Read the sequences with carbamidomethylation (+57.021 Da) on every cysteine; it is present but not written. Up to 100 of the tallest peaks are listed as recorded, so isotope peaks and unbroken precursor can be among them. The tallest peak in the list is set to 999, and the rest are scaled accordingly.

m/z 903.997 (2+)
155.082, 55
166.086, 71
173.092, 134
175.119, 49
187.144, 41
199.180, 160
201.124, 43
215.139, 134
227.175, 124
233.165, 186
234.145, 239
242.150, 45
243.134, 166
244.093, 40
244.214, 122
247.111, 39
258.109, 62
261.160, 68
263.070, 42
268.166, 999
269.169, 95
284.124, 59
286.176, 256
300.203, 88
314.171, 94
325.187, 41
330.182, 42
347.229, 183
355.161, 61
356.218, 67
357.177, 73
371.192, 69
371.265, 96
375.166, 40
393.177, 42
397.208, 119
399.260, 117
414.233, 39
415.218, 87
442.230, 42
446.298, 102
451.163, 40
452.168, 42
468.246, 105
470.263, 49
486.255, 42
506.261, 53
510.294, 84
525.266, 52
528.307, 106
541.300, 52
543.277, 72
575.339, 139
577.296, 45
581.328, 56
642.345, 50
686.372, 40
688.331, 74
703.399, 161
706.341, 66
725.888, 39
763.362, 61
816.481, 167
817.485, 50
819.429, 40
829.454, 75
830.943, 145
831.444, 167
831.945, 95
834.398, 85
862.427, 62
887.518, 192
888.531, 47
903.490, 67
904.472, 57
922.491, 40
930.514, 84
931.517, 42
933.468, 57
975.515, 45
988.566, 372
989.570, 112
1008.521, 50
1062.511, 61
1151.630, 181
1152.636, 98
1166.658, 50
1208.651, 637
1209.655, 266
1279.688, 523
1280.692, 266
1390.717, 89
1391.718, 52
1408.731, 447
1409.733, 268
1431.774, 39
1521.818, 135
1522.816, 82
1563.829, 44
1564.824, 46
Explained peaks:
* 234.145 = y2+ +SK
* 347.229 = y3+ +I
* 446.298 = y4+ +V
* 575.339 = y5+ +E
* 703.399 = y6+ +Q
* 816.481 = y7+ +L
* 887.518 = y8+ +A
* 988.566 = y9+ +T
* 1151.630 = y10+ +Y
* 1208.651 = y11+ +G
* 1279.688 = y12+ +A
* 1408.731 = y13+ +E
* 1521.818 = y14+ +I
* 173.092 = b2+ +AT
* 286.176 = b3+ +I
* 399.260 = b4+ +I
* 528.307 = b5+ +E
* 819.429 = b8+ +AGY
* 686.372 = y6-NH3+
* 1390.717 = y13-H2O+
* 155.082 = b2-H2O+
* 268.166 = b3-H2O+
* 510.294 = b5-H2O+
* 581.328 = b6-H2O+
* 371.265 = a4+
* 187.144 = int TI-CO
* 199.180 = int II-CO
* 201.124 = int IS
* 215.139 = int TI
* 227.175 = int II
* 242.150 = int LQ
* 243.134 = int IE
* 258.109 = int QE
* 314.171 = int IEA
* 356.218 = int IIE
* 357.177 = int QEV
* 371.192 = int LQE
* 393.177 = int AGYT
* 414.233 = int TALQ
* 442.230 = int ALQE
* 470.263 = int LQEV
* 269.169 = b3-H2O+ isotope
* 817.485 = y7+ isotope
* 989.570 = y9+ isotope
* 1152.636 = y10+ isotope
* 1209.655 = y11+ isotope
* 1280.692 = y12+ isotope
* 1391.718 = y13-H2O+ isotope
* 1409.733 = y13+ isotope
* 1522.816 = y14+ isotope
Top candidate: ATIIEAGYTALQEVISK (99%)
Modifications: none
Elemental formula: C81H135N19O27
Backbone bonds with an ion: 14 of 16

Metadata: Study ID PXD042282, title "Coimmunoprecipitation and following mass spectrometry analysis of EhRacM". Organism of origin: Entamoeba histolytica HM-1:IMSS. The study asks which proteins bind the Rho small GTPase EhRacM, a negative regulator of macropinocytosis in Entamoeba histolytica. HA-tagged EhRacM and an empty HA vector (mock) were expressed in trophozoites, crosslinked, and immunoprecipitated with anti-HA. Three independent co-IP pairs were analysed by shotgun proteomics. DSP crosslinking, anti-HA agarose immunoprecipitation, HA-peptide elution; SP3 cleanup, reduction/alkylation, on-bead trypsin digestion; nanoLC C18 reverse-phase, Orbitrap Fusion Lumos DDA with HCD; Mascot/Scaffold search. Recorded for this sample: strain: HM-1:IMSS; material: trophozoites; genotype: empty vector (pEhEx-HA mock); treatment: DSP crosslinking; medium: BIS medium; extract: anti-HA co-immunoprecipitation eluate. The peptides result from digestion with trypsin. Mass spectrometer used: Orbitrap Fusion Lumos.